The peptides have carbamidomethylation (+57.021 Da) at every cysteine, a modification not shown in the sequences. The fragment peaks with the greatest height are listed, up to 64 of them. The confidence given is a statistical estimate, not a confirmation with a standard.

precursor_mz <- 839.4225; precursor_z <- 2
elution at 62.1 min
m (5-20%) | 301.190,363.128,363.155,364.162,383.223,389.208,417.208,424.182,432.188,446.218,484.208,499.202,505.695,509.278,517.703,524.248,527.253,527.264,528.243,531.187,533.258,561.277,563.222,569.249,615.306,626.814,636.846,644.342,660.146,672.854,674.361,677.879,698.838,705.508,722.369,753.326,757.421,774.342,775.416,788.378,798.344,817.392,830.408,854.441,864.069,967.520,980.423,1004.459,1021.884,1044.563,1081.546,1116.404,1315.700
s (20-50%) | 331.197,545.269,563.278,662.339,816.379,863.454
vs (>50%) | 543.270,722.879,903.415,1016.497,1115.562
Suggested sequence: SFQSLVLSCLPDPSK (0.99)
Formula: C74H120N18O24S; Calculated monoisotopic mass: 1676.8444 Da; Error: -8.3 ppm; Cleavages seen: 9 of 14; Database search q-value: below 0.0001; Observed mass: 1676.830 Da; Residues the ladder does not order: S1-F2, S4-L5, C9-L10, P13-K15
Peaks accounted for: y3 = 331.197; b3 = 363.155; b4-H2O = 432.188; y4 = 446.218; y5 = 543.270; b5-H2O = 545.269; b5 = 563.278; b6-H2O = 644.342; b6 = 662.339; y13^2+ = 722.369; b7-H2O = 757.421; b7 = 775.416; y7 = 816.379; p-H2O^2+ = 830.408; y8 = 903.415; b9-H2O = 1004.459; y9 = 1016.497; y10 = 1115.562

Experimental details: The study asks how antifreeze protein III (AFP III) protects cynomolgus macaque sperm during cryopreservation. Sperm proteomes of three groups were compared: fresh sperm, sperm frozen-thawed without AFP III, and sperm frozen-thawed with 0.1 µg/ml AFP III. The protease here was trypsin. The mass spectrometer was timsTOF Pro.